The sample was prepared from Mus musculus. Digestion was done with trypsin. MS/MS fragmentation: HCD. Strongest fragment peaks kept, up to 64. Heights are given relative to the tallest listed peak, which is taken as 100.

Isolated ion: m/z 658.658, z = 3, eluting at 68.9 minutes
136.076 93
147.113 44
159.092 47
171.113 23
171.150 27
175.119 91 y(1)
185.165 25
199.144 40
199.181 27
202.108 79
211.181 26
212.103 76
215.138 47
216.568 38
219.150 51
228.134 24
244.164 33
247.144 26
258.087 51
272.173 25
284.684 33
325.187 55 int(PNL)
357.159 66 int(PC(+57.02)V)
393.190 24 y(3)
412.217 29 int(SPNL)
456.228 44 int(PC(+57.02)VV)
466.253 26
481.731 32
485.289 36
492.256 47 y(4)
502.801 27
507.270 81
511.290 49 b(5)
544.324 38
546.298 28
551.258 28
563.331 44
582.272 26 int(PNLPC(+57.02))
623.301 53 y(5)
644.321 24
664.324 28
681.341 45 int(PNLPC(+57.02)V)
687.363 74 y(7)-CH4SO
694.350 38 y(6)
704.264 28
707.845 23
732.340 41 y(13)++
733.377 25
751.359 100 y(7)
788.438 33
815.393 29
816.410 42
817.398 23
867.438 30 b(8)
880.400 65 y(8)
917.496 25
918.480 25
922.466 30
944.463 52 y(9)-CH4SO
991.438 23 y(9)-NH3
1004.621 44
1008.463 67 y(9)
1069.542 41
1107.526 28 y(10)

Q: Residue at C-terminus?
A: Arginine (R)

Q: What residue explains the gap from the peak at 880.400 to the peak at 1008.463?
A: The peaks are 128.063 apart, matching glutamine (Q) with residue mass 128.059.

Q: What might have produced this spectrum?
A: VSPNLPC(+57.02)VVQEGAMVM(+15.99)AR (99%)

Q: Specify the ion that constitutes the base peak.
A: The peak at m/z 751.359 is y(7): the last 7 residues (GAMVMAR), charge 1+.

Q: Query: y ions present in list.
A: y1, y3, y4, y5, y6, y7, y8, y9, y10 and y13.

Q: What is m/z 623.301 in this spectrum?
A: For m/z 623.301, the assignment is y(5): the last 5 residues (MVMAR), charge 1+.

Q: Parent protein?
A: Pyrroline-5-carboxylate reductase 3 (Pycr3, Q9DCC4), residues 123 to 140.